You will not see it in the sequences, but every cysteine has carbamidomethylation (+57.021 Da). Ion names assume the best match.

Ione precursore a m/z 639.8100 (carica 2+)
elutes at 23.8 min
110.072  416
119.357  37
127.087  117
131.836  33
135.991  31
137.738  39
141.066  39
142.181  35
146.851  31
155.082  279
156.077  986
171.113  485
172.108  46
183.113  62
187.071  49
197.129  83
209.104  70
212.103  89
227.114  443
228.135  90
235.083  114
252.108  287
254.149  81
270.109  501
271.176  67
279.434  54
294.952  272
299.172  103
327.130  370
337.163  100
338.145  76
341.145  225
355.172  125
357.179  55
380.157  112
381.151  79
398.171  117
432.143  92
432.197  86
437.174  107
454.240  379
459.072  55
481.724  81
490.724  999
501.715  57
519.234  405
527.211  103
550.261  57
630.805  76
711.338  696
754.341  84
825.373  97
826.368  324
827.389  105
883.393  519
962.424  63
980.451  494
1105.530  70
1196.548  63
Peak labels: 156.08 [y1] | 227.11 [y2] | 355.17 [y3] | 454.24 [y4] | 711.34 [y7] | 826.37 [y8] | 883.39 [y9] | 980.45 [y10] | 490.72 [y10 2+] | 519.23 [y11 2+] | 171.11 [b2] | 299.17 [b4] | 825.37 [b10] | 209.10 [y2-H2O] | 337.16 [y3-H2O] | 338.15 [y3-NH3] | 962.42 [y10-H2O] | 481.72 [y10-H2O 2+] | 550.26 [b7-H2O] | 1105.53 [b13-H2O] | 271.18 [a4] | 630.81 [p-H2O 2+] | 127.09 [internal GP-CO] | 155.08 [internal GP] | 187.07 [internal DA] | 212.10 [internal GPG] | 228.14 [internal VQ] | 270.11 [internal PGD] | 327.13 [internal GPGD] | 341.15 [internal PGDA] | 357.18 [internal EVQ] | 527.21 [internal PGDAGE] | 110.07 [immonium H]
Top candidate: LGAGPGDAGEVQAH [99%]
Formula: C53H83N17O20
Precursor mass error: +4.2 ppm
Matched intensity: 80%
Protein match: Ribosomal protein S6 kinase beta-1 (RPS6KB1, P23443)
Protein positions: 336-349
Protein's organism: Homo sapiens
Measured neutral mass: 1277.605 Da
Residues the ladder does not order: L1-G2, A8-E10

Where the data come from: In terms of species, the sample is from Homo sapiens. MS2 fragmentation method: HCD.